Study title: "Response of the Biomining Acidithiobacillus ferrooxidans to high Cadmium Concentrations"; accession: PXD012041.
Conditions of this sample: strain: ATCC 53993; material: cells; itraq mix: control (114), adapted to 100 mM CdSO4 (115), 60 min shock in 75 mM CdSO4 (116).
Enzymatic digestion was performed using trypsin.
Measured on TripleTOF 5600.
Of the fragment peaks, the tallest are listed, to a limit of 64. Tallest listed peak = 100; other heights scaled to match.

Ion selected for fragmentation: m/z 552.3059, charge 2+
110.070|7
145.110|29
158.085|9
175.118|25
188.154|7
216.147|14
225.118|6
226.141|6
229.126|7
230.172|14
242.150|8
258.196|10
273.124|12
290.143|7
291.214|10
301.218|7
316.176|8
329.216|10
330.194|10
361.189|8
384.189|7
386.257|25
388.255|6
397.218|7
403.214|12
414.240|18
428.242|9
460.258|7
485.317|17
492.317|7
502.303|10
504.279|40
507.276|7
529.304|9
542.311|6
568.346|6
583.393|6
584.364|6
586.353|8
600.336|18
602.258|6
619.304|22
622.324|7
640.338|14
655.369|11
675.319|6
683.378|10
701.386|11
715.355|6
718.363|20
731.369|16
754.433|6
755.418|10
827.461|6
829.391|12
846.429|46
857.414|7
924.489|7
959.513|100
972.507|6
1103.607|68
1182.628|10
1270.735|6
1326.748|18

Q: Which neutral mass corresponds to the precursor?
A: Using (m/z − 1.00728) × 2, the mass is 1102.597 Da.

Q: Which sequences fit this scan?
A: (+144.10)-LQVDTLDR - near certain, 99%

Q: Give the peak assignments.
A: 145.110 [whole tag] | 175.118 [y1] | 258.196 [b1] | 273.124 [y2-NH3] | 290.143 [y2] | 386.257 [b2] | 485.317 [b3] | 504.279 [y4] | 600.336 [b4] | 619.304 [y5] | 683.378 [b5-H2O] | 701.386 [b5] | 718.363 [y6] | 829.391 [y7-NH3] | 846.429 [y7] | 1103.607 [prec]

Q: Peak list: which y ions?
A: y1, y2, y4, y5, y6 and y7.

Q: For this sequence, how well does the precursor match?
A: The m/z calculates to 552.3125, so the error is -11.9 ppm.

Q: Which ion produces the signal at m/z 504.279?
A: The m/z 504.279 peak is y4, meaning the last 4 residues (TLDR), charge 1+.

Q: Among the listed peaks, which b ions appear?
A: b1, b2, b3, b4 and b5.